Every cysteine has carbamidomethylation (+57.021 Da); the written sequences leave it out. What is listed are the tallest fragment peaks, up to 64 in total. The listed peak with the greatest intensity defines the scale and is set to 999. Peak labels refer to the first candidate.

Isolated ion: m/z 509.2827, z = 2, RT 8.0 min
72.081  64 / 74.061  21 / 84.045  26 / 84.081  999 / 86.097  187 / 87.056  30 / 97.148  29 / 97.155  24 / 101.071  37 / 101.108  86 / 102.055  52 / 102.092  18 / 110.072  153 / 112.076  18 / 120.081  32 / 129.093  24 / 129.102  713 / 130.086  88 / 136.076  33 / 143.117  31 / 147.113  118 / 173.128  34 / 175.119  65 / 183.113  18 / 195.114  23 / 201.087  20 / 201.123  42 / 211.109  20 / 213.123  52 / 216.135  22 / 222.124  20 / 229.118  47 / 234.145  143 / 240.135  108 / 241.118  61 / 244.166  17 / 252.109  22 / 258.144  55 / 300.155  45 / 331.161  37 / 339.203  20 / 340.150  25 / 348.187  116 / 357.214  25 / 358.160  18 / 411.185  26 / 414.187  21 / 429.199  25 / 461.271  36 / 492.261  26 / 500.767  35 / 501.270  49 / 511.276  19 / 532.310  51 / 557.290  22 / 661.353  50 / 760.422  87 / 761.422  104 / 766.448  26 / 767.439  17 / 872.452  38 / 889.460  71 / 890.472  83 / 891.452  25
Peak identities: [(147.11, "y1"), (234.15, "y2"), (348.19, "y3"), (461.27, "y4"), (532.31, "y5"), (661.35, "y6"), (760.42, "y7"), (889.46, "y8"), (258.14, "b2"), (357.21, "b3"), (557.29, "b5"), (129.10, "y1-H2O"), (130.09, "y1-NH3"), (216.14, "y2-H2O"), (331.16, "y3-NH3"), (240.14, "b2-H2O"), (241.12, "b2-NH3"), (339.20, "b3-H2O"), (101.11, "a1"), (500.77, "p-NH3 2+"), (300.16, "internal-VEA"), (340.15, "internal-EVE-H2O"), (358.16, "internal-EVE"), (429.20, "internal-EVEA"), (72.08, "imm(V)"), (84.05, "imm(E-H2O)"), (84.08, "imm(K-NH3)"), (86.10, "imm(L/I)"), (87.06, "imm(N)"), (102.06, "imm(E)")]
Likeliest peptide: KEVEALNSK (very strong, 99%)
Modifications: none | Elemental formula: C43H76N12O16 | Monoisotopic mass: 1016.5502 Da | Protein: Myosin heavy chain isoform L (Mhc, A0A1B1NJ80) | Order not shown by the fragments: none

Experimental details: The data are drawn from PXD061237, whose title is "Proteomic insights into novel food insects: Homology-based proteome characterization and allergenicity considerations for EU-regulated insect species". Sample details: material: dried whole insect powder. Protein digestion was performed with trypsin. Data were collected on Q Exactive HF.